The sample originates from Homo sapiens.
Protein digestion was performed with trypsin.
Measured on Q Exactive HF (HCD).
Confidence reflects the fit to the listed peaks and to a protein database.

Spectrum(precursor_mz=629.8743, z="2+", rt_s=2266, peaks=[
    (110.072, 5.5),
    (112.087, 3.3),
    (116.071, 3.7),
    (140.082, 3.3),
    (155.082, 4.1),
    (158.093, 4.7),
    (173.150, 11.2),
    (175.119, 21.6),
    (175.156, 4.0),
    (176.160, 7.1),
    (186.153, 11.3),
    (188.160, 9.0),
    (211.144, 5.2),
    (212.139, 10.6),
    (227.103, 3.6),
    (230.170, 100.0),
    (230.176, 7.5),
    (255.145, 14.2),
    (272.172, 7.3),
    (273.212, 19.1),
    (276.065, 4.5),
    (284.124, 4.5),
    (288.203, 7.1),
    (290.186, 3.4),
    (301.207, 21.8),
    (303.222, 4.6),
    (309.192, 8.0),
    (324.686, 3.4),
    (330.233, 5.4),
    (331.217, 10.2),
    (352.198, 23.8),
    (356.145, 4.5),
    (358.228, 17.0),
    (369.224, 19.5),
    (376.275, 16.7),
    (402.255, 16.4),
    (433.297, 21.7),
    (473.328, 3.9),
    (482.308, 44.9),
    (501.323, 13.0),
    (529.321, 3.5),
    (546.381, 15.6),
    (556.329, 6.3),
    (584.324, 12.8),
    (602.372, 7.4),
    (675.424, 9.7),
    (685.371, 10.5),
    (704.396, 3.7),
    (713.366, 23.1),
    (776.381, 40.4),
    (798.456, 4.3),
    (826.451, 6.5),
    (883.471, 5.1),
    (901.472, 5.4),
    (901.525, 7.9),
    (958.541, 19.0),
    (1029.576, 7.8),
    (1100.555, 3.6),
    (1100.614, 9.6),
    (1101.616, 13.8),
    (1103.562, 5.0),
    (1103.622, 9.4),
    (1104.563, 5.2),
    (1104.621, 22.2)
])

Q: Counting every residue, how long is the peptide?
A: Its length is 8 residues.

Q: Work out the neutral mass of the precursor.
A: 1257.734 Da [(m/z − 1.00728) × 2].

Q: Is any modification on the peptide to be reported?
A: Yes, report a TMT 6/10/11-plex tag on the N-terminus and a TMT 6/10/11-plex tag on K8.

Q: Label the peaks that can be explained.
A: y1 (376.275) | y2 (433.297) | y3 (546.381) | y4 (675.424) | y6 (901.525) | y7 (958.541) | b1 (301.207) | b2 (358.228) | b4 (584.324) | b5 (713.366) | b6 (826.451) | b7 (883.471) | a1 (273.212) | a2 (330.233) | a4 (556.329) | a5 (685.371) | a6 (798.456) | internal-GPE (284.124) | internal-PEE (356.145) | intact tag (230.170)

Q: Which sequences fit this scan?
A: [TMT6plex]-AGPEELGK[TMT6plex]
ID confidence: very high, 99%
Next best: -
Further peaks fit a co-eluting peptide: [TMT6plex]-TAVC[Carbamidomethyl]DIPPR, charge 2, m/z 629.35; its peaks: y1 (175.119) | y2 (272.172) | y3 (369.224) | b2 (402.255) | y4 (482.308) | b3 (501.323) | b5 (776.381)